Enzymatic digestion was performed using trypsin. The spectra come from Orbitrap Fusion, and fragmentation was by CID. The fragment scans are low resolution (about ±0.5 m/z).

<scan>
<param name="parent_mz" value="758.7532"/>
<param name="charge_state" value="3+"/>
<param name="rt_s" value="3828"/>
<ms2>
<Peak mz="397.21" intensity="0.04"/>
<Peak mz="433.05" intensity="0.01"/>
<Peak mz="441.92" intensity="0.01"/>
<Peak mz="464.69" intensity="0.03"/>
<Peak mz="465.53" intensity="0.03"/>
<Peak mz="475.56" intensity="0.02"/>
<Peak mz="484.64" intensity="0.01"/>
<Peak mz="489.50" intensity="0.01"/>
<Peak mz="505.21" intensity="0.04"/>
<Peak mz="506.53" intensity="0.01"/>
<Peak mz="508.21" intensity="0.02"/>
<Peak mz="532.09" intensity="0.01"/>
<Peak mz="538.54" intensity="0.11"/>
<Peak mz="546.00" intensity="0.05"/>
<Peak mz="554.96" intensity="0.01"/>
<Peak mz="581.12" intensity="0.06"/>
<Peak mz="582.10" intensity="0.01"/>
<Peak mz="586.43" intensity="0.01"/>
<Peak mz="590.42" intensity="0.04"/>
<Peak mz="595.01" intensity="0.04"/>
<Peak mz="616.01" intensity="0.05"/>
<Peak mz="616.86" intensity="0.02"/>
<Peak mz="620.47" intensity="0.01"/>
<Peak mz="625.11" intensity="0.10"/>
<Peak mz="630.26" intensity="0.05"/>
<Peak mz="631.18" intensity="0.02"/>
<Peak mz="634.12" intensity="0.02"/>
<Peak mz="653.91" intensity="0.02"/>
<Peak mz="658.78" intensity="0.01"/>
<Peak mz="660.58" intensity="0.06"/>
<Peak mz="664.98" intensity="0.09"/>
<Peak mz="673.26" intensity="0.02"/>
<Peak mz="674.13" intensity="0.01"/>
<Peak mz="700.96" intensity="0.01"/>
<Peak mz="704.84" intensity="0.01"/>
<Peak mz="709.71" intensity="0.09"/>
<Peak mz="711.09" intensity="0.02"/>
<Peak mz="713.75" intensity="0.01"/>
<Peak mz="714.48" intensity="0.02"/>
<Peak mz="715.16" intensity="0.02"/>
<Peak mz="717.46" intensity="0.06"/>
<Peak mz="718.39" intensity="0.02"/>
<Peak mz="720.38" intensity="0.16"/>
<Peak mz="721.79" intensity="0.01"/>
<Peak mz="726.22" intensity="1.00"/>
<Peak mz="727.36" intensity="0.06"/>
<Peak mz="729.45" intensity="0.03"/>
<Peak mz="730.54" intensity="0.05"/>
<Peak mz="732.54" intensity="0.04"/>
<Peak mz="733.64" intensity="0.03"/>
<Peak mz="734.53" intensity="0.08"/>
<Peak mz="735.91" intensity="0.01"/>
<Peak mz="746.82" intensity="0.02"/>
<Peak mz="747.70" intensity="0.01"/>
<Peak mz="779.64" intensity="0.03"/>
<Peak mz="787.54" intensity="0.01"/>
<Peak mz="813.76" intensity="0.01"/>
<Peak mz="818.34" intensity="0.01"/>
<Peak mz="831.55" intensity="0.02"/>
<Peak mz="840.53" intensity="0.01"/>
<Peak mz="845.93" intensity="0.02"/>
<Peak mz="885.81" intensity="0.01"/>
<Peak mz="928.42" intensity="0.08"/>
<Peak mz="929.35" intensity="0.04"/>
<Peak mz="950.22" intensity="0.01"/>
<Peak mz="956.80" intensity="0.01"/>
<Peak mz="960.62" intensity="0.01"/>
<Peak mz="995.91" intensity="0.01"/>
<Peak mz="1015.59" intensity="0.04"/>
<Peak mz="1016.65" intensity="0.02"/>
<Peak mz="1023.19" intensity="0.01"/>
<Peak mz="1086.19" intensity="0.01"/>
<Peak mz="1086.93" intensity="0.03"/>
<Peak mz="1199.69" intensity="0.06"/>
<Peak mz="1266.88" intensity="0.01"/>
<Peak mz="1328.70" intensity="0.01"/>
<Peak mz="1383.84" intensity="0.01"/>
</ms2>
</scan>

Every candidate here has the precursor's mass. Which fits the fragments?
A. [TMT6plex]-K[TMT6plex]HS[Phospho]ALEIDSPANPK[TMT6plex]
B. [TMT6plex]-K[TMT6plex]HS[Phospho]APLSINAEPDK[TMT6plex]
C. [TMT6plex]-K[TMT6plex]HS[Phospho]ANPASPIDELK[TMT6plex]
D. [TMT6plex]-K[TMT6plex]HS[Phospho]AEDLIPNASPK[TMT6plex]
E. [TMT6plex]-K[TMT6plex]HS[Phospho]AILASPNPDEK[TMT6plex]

Which one? E, [TMT6plex]-K[TMT6plex]HS[Phospho]AILASPNPDEK[TMT6plex]. Matching b and y ions: 5 for A, 8 for B, 6 for C, 5 for D and 18 for E.

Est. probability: 99%
Fragment assignments: [(505.21, "y2 +EK[TMT6plex]"), (717.46, "y4 +PD"), (928.42, "y6 +PN"), (1015.59, "y7 +S"), (1199.69, "y9 +LA"), (538.54, "b5(2+)"), (595.01, "b6(2+) +L"), (397.21, "b3-98(2+)"), (546.00, "b6-98(2+)"), (625.11, "b8-98(2+)"), (664.98, "b8-18(2+)"), (730.54, "b10-98(2+)"), (726.22, "p-98(3+)"), (718.39, "y4 13C"), (929.35, "y6 13C"), (1016.65, "y7 13C")]